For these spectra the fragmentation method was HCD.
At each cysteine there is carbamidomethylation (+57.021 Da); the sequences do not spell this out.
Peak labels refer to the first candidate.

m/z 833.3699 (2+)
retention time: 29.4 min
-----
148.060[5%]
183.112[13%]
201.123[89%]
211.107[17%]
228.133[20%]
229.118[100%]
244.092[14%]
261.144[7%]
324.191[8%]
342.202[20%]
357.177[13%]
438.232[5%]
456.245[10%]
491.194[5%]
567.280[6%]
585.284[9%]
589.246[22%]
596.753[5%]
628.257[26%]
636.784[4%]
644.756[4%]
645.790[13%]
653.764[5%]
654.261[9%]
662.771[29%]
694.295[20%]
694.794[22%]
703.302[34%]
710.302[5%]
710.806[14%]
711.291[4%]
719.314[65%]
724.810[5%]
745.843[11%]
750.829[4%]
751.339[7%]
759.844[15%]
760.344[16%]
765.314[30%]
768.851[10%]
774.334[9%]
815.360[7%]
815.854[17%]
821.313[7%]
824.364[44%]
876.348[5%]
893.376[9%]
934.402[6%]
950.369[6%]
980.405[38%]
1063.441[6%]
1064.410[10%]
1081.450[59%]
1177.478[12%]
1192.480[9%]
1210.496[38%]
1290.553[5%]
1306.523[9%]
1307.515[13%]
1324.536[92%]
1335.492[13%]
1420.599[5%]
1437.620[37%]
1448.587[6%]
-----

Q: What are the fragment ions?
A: y1 at 148.060 | a2 at 201.123 | b2-18 at 211.107 | internal IN at 228.133 | b2 at 229.118 | internal NE at 244.092 | y2 at 261.144 | b3-18 at 324.191 | b3 at 342.202 | internal INE at 357.177 | b4-18 at 438.232 | b4 at 456.245 | y4 at 491.194 | b5-18 at 567.280 | b5 at 585.284 | y5 at 628.257 | b11-18^2+ at 636.784 | b11^2+ at 645.790 | y11-18^2+ at 653.764 | y11-17^2+ at 654.261 | y11^2+ at 662.771 | b12-18^2+ at 694.295 | b12-17^2+ at 694.794 | b12^2+ at 703.302 | y12-18^2+ at 710.302 | y12-17^2+ at 710.806 | y12^2+ at 719.314 | b13^2+ at 759.844 | b13^2+ isotope at 760.344 | y6 at 765.314 | y13^2+ at 768.851 | precursor-18^2+ at 824.364 | y7-17 at 876.348 | y7 at 893.376 | y8 at 980.405 | y9-18 at 1063.441 | y9 at 1081.450 | y10-18 at 1192.480 | y10 at 1210.496 | y11-18 at 1306.523 | y11-17 at 1307.515 | y11 at 1324.536 | y12-17 at 1420.599 | y12 at 1437.620

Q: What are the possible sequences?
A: Q[Deamidated]VINETSQHHDDLE (0.99)

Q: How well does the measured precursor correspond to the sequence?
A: The theoretical value, m/z 833.3712, yields a relative error of -1.5 ppm.

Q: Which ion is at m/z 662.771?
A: Ion: y11^2+. m/z: 662.771. Corresponds to the last 11 residues (NETSQHHDDLE), charge 2+.